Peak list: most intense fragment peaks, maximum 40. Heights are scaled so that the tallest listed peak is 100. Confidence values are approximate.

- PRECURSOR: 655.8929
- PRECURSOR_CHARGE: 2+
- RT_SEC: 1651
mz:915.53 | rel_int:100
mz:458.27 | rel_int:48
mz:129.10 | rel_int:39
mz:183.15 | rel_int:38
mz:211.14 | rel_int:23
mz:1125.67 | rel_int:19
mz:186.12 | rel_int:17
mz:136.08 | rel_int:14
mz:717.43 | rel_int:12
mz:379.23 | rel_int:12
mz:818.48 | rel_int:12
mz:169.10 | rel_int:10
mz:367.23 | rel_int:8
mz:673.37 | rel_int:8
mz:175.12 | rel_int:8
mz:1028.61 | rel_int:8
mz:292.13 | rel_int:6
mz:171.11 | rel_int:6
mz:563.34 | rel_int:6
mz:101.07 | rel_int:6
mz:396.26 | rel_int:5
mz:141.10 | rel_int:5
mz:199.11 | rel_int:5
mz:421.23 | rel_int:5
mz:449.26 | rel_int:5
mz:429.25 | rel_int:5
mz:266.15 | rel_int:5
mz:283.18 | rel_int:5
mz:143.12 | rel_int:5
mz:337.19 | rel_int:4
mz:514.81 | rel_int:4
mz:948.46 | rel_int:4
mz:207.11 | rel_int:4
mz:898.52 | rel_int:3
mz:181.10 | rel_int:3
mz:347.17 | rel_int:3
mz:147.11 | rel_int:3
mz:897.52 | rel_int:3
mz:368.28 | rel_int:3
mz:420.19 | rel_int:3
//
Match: GKPLPTGTATVIR [confident]
Error: -0.4 ppm | Share of listed intensity explained: 74% | Order not fixed by the main ion series: G1-K2, G7-I12
Ions assigned:
915.53	y9
458.27	y9++
183.15	int. PL-CO
211.14	int. PL
1125.67	y11
186.12	b2
717.43	y7
379.23	b4-NH3
818.48	y8
169.10	b2-NH3
175.12	y1
1028.61	y10
171.11	int. PT-CO
563.34	y11++
396.26	b4
199.11	int. PT
449.26	y9-H2O++
266.15	b3-NH3
283.18	b3
514.81	y10++
898.52	y9-H2O M+1
181.10	int. PT-H2O
897.52	y9-H2O

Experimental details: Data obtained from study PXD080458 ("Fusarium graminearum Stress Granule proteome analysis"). Material from Fusarium graminearum was analysed. Experimental condition: extract: stress granule-enriched fraction. Enzymatic digestion was performed using trypsin. The peptides were measured on Q Exactive.